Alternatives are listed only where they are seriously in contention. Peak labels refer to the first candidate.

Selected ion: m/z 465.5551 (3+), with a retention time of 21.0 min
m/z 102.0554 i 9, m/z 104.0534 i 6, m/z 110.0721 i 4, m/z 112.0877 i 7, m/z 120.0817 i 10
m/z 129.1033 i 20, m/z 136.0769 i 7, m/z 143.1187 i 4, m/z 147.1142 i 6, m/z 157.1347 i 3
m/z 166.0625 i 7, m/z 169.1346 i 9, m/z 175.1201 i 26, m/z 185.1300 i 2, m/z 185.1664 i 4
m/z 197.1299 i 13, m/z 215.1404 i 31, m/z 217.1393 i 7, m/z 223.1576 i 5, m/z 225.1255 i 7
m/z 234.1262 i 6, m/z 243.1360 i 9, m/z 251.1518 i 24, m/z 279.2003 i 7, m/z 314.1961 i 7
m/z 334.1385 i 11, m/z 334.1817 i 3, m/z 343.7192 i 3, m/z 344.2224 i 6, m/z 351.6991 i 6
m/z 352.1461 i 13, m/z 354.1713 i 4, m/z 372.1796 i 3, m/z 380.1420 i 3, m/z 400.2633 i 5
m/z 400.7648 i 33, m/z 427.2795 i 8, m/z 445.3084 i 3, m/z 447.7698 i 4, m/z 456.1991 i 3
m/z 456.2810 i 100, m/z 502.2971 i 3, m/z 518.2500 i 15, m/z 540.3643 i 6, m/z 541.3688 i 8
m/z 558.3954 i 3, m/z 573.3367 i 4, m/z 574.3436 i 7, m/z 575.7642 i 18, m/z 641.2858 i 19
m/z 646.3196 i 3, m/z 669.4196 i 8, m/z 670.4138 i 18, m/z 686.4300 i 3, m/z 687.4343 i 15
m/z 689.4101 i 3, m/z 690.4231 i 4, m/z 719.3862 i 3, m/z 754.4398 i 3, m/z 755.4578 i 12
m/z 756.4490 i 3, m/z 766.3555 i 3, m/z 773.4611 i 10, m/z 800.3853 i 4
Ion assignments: 175.1201 is y1; 351.6991 is y5^2+; 518.2500 is y8^2+; 575.7642 is y9^2+; 641.2858 is y10^2+; 800.3853 is y6-17; 217.1393 is a2; 102.0554 is immonium E; 104.0534 is immonium M; 112.0877 is immonium R-17
Candidate: IMDSMDLERER
Confidence: 0.99
Modified residues: none; Monoisotopic mass: 1393.6330 Da; Error: +7.5 ppm; Explained intensity: 19%; Backbone bonds with an ion: 5 of 10; Protein match: Large ribosomal subunit assembly factor BipA (typA, A0A4P6HLH3); Neutral mass: 1393.643 Da; Order not fixed by the main ion series: S4-D6, L7-E10

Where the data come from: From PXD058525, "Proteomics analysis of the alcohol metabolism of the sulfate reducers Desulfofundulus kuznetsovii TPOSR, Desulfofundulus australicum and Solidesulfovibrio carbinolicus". Sample details: material: cells; genotype: wild type; treatment: electron donor: methanol; dose: 20 mM; medium: sulfate basal medium with cobalt and vitamin B12; time: mid-exponential phase. Cleavage enzyme: trypsin. These are HCD spectra acquired on Orbitrap Exploris 480.